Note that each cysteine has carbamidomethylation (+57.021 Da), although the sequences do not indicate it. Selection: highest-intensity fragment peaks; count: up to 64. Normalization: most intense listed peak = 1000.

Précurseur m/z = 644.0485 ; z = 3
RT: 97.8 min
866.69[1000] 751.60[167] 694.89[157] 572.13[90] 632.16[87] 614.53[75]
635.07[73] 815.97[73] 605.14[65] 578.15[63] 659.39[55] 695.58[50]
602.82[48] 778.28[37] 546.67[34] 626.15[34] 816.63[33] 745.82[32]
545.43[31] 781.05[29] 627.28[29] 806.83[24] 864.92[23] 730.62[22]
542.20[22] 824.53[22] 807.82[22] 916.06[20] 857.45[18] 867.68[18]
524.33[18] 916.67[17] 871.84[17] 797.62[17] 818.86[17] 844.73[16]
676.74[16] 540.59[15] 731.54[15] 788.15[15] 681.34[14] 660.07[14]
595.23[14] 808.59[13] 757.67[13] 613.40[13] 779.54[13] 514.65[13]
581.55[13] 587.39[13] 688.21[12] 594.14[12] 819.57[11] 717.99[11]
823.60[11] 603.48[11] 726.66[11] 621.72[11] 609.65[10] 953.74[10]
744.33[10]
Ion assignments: 866.69 = y16++, 751.60 = y14++, 694.89 = y13++, 572.13 = y16-H2O+++, 815.97 = y15++, 659.39 = y12++, 602.82 = y11++, 545.43 = y10++
Proposed peptide: VVTELALDTGTVSPLLK[Label:13C(6)15N(2)]R[Label:13C(6)15N(4)] (0.99)
Modifications: a heavy SILAC label on K17 and a heavy SILAC label on R18
Monoisotopic mass: 1929.1265 Da
Mass error: -1.5 ppm
From protein: HTH-type transcriptional regulator MgrA (mgrA, P0C1S0)
Protein's organism: Staphylococcus aureus
Residues whose order the peaks leave open: T9-R18

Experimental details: Sample origin: Staphylococcus aureus subsp. aureus str. Newman. The protease here was trypsin. The data were collected using CID fragmentation. Fragment tolerance: 0.5 m/z.